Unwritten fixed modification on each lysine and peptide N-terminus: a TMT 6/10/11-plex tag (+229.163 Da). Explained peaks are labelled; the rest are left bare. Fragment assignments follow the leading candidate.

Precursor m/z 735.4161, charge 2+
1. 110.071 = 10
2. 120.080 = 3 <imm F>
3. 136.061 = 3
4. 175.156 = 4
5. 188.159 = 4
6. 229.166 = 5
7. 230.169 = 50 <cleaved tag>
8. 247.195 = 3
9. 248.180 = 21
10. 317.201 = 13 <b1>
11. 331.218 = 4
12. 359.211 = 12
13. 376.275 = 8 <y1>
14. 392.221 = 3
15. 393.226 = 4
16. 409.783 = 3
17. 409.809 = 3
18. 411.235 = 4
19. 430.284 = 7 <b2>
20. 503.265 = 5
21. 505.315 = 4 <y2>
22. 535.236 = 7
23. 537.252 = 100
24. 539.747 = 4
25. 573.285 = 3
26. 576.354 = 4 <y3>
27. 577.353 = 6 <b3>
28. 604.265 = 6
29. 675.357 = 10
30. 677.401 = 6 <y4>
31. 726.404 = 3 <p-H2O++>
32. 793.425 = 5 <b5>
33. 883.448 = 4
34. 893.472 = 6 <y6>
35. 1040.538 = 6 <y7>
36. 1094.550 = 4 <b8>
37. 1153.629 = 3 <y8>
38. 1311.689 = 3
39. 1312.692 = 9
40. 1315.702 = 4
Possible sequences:
* SLFSETAEK, very strong
Share of listed intensity explained: 35%; Bonds covered: 7 of 8; Protein: Exocyst complex component 2 (EXOC2, Q96KP1); Residues: 477-485; Precursor neutral mass: 1468.818 Da; Specificity: one end was not made by the enzyme

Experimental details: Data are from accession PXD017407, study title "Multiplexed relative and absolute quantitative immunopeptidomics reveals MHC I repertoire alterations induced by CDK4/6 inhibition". The sample was obtained from Homo sapiens. Conditions of this sample: strain: IPC-298; material: cultured cells; extract: MHC class I immunoprecipitated peptides. The protein sample was treated with trypsin for digestion. The mass spectrometer used was Q Exactive HF, with HCD as the fragmentation method.